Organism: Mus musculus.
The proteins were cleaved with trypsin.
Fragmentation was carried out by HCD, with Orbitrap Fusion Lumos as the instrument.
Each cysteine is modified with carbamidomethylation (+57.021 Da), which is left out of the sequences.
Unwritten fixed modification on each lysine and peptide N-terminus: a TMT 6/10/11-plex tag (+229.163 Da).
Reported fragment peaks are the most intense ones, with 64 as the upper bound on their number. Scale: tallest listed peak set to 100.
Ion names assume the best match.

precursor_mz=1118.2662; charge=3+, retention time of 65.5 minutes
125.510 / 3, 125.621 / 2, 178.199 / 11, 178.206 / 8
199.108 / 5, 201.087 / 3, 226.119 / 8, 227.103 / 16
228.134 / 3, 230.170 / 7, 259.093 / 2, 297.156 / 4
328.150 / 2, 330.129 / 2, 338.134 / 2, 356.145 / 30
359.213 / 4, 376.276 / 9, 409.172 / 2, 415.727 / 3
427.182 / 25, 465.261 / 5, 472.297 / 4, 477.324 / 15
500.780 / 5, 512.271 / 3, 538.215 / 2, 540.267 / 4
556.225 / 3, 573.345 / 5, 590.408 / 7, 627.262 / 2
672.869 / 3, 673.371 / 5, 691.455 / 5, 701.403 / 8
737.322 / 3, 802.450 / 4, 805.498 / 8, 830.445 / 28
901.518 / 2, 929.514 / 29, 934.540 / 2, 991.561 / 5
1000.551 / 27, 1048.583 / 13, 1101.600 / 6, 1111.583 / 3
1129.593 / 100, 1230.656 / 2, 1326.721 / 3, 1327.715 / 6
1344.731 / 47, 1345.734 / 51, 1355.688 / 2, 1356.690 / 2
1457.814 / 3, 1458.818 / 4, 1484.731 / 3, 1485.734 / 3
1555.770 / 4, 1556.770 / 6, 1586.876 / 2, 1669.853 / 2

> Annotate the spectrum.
{"y1": 376.276, "y2": 477.324, "y3": 590.408, "y4": 691.455, "y5": 805.498, "y6": 934.540, "y7": 991.561, "y8": 1048.583, "y11": 1344.731, "y11^2": 672.869, "y12": 1457.814, "b1": 359.213, "b2": 472.297, "b3": 573.345, "b4": 701.403, "b5": 830.445, "b6": 929.514, "b7": 1000.551, "b8": 1129.593, "b10": 1355.688, "b11": 1484.731, "b12": 1555.770, "y9-18": 1101.600, "y10-17": 1230.656, "y11-17": 1327.715, "b8-18": 1111.583, "a5": 802.450, "a6": 901.518, "internal-EP-28": 199.108, "internal-AE": 201.087, "internal-PQ": 226.119, "internal-EP": 227.103, "internal-VQ": 228.134, "internal-EE": 259.093, "internal-PQA": 297.156, "internal-EEA": 330.129, "internal-EPE-18": 338.134, "internal-EPE": 356.145, "internal-AEPE": 427.182, "internal-PEEAI": 540.267, "cleaved tag": 230.170, "y11^2 13C": 673.371, "y11 13C": 1345.734, "b10 13C": 1356.690, "y12 13C": 1458.818, "b11 13C": 1485.734, "b12 13C": 1556.770}

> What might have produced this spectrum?
1. ELTQEVAEPEEAIVQIPQAGGENTITK: firm, 99%